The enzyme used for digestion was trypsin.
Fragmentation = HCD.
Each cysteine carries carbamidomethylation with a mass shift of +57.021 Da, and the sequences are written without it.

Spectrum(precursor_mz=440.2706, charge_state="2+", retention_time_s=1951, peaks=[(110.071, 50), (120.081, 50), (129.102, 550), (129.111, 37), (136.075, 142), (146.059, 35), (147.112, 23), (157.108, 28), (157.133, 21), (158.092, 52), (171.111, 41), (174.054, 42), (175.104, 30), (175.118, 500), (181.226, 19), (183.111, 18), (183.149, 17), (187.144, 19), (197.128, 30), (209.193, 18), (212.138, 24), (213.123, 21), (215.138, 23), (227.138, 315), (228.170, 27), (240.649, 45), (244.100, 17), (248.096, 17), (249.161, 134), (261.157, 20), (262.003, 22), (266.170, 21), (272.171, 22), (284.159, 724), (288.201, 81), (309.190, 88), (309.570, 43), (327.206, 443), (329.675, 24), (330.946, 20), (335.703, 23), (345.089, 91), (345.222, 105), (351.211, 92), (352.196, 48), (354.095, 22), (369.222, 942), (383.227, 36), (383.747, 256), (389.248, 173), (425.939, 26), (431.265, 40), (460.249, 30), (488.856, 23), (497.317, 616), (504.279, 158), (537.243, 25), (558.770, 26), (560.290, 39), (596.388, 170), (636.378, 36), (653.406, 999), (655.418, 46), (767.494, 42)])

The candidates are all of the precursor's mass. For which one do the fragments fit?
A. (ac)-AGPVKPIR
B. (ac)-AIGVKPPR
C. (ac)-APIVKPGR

B fits best. Compare the matched b and y ions: 3 for A, 12 for B and 2 for C.

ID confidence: 0.99
Ion assignments:
* 157.108 = y1-H2O
* 158.092 = y1-NH3
* 171.111 = internal IG
* 175.118 = y1
* 227.138 = b2
* 228.170 = internal VK
* 240.649 = y4-NH3 2+
* 249.161 = y4 2+
* 272.171 = y2
* 284.159 = b3
* 327.206 = y6 2+
* 351.211 = y3-H2O
* 352.196 = y3-NH3
* 369.222 = y3
* 383.227 = b4
* 383.747 = y7 2+
* 431.265 = precursor-H2O 2+
* 497.317 = y4
* 596.388 = y5
* 636.378 = y6-NH3
* 653.406 = y6